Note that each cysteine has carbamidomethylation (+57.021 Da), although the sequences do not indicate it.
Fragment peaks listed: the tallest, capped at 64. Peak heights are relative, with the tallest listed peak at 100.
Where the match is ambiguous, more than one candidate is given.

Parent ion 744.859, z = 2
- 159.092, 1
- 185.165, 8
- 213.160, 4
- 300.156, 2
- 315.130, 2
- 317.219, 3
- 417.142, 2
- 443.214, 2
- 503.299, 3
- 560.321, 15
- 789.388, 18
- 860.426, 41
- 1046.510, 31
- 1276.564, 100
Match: IVDDWANDGWGLK
Probability correct: 0.99
Other contenders: n/a
Mods: none
Monoisotopic mass: 1487.7045 Da
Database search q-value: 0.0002
From protein: Calnexin (CANX, P27824)
Residues: 446-458
Organism: Homo sapiens
Order not shown by the fragments: I1-V2, N7-D8, G11-K13
Interpreted peaks:
y3	317.219
y4	503.299
y5	560.321
y7	789.388
y8	860.426
y9	1046.510
y11	1276.564
b2	213.160
b4	443.214
a2	185.165
int DDW	417.142
immonium W	159.092

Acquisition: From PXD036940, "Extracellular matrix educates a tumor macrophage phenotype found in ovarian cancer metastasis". The sample derives from Homo sapiens. Sample conditions: clinical group: ovarian cancer metastasis; extract: ECM enrichment, urea solubilization, trypsin digest. The proteins underwent trypsin digestion. The mass spectrometer used for acquisition was Q Exactive.